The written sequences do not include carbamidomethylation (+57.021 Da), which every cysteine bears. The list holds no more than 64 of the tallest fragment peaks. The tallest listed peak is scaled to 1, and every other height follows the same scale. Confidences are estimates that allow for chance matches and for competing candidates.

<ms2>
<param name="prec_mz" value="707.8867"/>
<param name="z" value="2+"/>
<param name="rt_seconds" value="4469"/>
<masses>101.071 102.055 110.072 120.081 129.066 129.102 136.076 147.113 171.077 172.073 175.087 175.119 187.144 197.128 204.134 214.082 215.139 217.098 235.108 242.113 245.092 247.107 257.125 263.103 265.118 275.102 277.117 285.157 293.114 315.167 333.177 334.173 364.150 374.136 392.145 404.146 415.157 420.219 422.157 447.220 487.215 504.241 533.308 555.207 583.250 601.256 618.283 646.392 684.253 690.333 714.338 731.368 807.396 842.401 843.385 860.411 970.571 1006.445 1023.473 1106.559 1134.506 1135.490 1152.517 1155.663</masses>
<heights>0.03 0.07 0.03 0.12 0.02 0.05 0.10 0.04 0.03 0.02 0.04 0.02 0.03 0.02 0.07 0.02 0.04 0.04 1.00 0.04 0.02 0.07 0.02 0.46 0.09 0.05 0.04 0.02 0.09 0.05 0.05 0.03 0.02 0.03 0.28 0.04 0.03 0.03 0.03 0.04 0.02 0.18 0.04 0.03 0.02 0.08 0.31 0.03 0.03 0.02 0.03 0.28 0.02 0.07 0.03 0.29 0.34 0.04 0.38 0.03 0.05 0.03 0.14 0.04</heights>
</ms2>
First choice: TSAGQPNLLLSASR [0.75]; or something unlisted [0.25]
Observed mass: 1413.759 Da
Assignments: immonium Q 101.07, b(2)-18 171.08, y(1) 175.12, b(3)-18 242.11, y(4) 420.22, y(5) 533.31, y(6) 646.39, y(9) 970.57, y(11) 1155.66

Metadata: Protease used: trypsin. Fragmentation was carried out by HCD.